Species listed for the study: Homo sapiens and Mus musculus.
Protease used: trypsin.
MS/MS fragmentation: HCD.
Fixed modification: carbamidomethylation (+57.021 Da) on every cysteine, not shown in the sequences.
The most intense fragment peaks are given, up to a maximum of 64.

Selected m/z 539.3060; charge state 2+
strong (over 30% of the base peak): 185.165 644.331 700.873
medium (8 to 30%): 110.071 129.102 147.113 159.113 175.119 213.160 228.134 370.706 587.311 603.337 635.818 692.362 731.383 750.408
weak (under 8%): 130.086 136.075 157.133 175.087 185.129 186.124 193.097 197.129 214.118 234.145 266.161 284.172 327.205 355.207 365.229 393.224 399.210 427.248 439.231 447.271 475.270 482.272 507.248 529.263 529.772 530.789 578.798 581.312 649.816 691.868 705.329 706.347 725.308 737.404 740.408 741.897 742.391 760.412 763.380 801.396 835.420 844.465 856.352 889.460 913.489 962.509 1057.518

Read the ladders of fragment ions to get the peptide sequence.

Neutral mass 1076.597 Da (precursor m/z 539.3060, 2+).

y ladder (C-terminus first), start = water + proton (19.018):
y1 147.113: +128.095 = K
y2 234.145: +87.032 = S
y 740.408: +506.263 = residues left unassigned
Subtracting the last y ion from MH+: 337.20 = residues left unassigned

b series (read from the N-terminus; start 1.007, a proton):
b 475.270: +474.263 = residues left unassigned
b 731.383: +256.113 = perhaps Q + Q
b 844.465: +113.082 = L/I
From the final b ion to the full peptide (MH+, water subtracted): 215.13 = perhaps K + S (order unknown)

b 475.270 plus y 740.408 differs from the neutral mass plus two protons by 137.07 = H

Partial sequence: <gap 337.20>H<gap 256.113>LSK. Read L as L or I.

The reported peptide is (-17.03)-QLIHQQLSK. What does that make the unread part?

337.20 Da is (-17.03)-QLI, whose residues add up to 337.200.
256.113 Da is QQ, whose residues add up to 256.117.
Calculated mass 1076.598 Da; observed 1076.597 Da.

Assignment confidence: almost certain
Identified fragments: 110.07 H immonium, 129.10 y1-H2O, 130.09 y1-NH3, 147.11 y1, 197.13 a2, 234.15 y2, 370.71 y6^2+, 427.25 y7^2+, 447.27 a4, 475.27 b4, 530.79 parent-NH3^2+, 731.38 b6, 740.41 y6, 844.47 b7, 913.49 b8-H2O